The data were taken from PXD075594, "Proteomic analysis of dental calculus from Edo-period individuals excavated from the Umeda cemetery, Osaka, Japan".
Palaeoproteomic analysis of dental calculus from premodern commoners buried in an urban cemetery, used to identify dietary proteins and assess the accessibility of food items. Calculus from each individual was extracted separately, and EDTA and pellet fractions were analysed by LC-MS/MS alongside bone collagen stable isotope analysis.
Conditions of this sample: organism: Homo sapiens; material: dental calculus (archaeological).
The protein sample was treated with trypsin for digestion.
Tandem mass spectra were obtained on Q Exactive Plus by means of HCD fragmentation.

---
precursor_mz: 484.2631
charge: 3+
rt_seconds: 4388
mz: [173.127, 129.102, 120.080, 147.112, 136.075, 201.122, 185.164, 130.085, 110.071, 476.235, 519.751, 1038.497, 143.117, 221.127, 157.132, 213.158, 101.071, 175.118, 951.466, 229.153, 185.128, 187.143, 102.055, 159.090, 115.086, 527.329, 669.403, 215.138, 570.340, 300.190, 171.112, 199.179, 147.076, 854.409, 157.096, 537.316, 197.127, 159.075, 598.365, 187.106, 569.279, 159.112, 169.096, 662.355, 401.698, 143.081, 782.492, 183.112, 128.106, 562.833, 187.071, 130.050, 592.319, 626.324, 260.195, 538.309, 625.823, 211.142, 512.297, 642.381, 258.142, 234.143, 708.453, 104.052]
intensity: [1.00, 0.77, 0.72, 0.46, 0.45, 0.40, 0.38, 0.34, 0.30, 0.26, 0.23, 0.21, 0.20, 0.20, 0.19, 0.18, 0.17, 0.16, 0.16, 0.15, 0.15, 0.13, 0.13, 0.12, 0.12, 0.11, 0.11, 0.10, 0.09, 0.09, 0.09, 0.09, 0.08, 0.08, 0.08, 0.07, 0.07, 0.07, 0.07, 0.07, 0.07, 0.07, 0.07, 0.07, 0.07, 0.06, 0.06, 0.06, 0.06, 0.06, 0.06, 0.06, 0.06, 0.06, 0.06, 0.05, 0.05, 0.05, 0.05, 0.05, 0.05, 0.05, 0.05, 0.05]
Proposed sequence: TVLVSPFDRSAMK (prob. 50%); TVIVSPFDRSAMK (prob. 50%)
Neutral mass: 1449.767 Da
What each peak is for the leading candidate: [(173.127, "a(2)"), (129.102, "y(1)-H2O"), (120.080, "imm. F"), (147.112, "y(1)"), (201.122, "b(2)"), (185.164, "internal-VL-CO"), (130.085, "y(1)-NH3"), (476.235, "y(8)++"), (519.751, "y(9)++"), (1038.497, "y(9)"), (213.158, "internal-VL"), (951.466, "y(8)"), (300.190, "internal-LVS"), (854.409, "y(7)"), (159.075, "internal-SA"), (187.106, "internal-VS"), (569.279, "y(10)++"), (159.112, "internal-VS-CO"), (169.096, "internal-VS-H2O"), (183.112, "b(2)-H2O"), (592.319, "y(5)"), (626.324, "y(11)++ 13C"), (625.823, "y(11)++"), (104.052, "imm. M")]